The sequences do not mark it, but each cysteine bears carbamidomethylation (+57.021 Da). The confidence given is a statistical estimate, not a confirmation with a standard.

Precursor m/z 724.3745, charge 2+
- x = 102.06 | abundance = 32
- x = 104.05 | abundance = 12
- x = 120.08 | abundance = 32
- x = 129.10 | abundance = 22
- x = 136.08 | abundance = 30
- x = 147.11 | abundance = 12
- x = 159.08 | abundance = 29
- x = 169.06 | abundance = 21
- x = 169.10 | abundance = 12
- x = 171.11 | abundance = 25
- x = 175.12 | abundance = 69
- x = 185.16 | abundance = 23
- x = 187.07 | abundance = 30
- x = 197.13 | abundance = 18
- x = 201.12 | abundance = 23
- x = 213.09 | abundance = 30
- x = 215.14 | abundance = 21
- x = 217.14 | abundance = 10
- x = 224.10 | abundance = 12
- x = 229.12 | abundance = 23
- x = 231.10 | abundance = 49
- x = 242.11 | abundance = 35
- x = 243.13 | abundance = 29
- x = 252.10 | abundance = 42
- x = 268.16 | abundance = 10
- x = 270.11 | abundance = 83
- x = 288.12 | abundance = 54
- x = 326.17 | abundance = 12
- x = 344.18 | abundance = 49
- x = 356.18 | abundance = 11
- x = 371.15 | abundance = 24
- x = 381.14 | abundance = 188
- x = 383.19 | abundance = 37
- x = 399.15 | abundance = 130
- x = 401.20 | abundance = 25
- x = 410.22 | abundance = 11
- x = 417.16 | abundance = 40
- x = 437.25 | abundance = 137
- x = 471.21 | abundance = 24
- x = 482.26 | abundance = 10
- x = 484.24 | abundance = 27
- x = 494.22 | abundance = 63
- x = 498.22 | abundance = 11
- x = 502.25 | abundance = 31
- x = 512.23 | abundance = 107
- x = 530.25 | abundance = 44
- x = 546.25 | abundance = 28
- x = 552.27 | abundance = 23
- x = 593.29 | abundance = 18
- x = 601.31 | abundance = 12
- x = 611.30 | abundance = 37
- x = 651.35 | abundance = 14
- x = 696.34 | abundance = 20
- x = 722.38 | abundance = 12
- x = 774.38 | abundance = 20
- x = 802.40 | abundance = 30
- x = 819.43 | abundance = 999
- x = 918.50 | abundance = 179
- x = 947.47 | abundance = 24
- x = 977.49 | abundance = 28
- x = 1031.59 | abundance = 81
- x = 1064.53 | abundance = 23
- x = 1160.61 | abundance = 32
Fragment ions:
mz,ion
819.43,y7
918.50,y8
437.25,y3
399.15,b4-H2O
512.23,b5-H2O
270.11,b3-H2O
1031.59,y9
175.12,y1
288.12,b3
231.10,internal TE
344.18,internal TEL
530.25,b5
417.16,b4
611.30,b6-H2O
383.19,internal PAVD
102.06,a1
502.25,a5
802.40,y7-NH3
213.09,internal TE-H2O
136.08,imm(Y)
187.07,b2
159.08,a2
243.13,internal EL
546.25,internal PAVDY
401.20,internal GTEL
171.11,internal AV
552.27,y4
169.06,b2-H2O
215.14,internal EL-CO
197.13,internal VP
651.35,y5
722.38,y6
326.17,internal TEL-H2O
169.10,internal PA
410.22,y7++
268.16,internal VPA
Match: EGTELVPAVDYVR, secure
Molecular formula: C64H102N16O22; Calculated mass: 1446.7355 Da; Share of listed intensity explained: 77%; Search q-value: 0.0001; Organism: Toxoplasma gondii; Measured neutral mass: 1446.734 Da

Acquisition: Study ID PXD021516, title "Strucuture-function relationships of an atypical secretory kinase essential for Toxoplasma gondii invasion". Species of origin: Toxoplasma gondii GT1. Toxoplasma gondii tachyzoites with the rhoptry kinase RON13 knocked down were compared with parental parasites. RON4 was immunoprecipitated and analysed by mass spectrometry to study the RON complex. The study aims to show how RON13 affects phosphorylation and invasion. Cleavage enzyme: trypsin. Instrument: Q Exactive Plus.